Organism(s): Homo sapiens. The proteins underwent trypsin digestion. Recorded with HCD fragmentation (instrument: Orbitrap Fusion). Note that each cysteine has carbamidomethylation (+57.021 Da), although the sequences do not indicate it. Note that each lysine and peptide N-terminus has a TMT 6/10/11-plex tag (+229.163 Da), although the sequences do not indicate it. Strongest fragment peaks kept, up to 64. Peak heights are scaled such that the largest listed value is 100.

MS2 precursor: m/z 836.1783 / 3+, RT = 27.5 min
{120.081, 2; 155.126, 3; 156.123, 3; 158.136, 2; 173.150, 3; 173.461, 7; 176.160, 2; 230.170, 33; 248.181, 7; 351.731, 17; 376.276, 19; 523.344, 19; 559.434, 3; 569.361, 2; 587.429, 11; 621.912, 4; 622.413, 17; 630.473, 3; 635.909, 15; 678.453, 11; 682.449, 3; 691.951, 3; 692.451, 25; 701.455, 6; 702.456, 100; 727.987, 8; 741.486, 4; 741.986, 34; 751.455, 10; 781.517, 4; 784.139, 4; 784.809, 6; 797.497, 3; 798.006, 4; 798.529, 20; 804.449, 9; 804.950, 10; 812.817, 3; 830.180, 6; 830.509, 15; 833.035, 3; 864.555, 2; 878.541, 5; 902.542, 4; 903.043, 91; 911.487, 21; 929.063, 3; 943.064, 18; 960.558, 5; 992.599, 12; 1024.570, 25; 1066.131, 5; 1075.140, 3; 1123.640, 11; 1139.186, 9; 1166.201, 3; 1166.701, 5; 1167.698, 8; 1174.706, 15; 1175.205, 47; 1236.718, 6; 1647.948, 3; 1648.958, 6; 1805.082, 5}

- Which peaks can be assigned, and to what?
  {"y1": 376.276, "y2": 523.344, "y3": 622.413, "y4": 751.455, "y5": 911.487, "y6": 1024.570, "y7": 1123.640, "y8": 1236.718, "y9++": 797.497, "y11": 1805.082, "y11++": 903.043, "y12++": 960.558, "b1": 587.429, "b2": 702.456, "b2++": 351.731, "b5++": 635.909, "b6++": 692.451, "b7++": 741.986, "b8++": 798.529, "b9++": 878.541, "b10++": 943.064, "b11++": 992.599, "b12++": 1066.131, "a1": 559.434, "parent-H2O+++": 830.180, "parent-NH3+++": 830.509, "internal PNK": 569.361, "internal PNKL": 682.449, "internal PNKLV": 781.517, "Imm-F": 120.081, "intact tag": 230.170, "y9++ M+1": 798.006}

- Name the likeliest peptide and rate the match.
  KDPNKLVLCEVFK
Est. probability: 0.99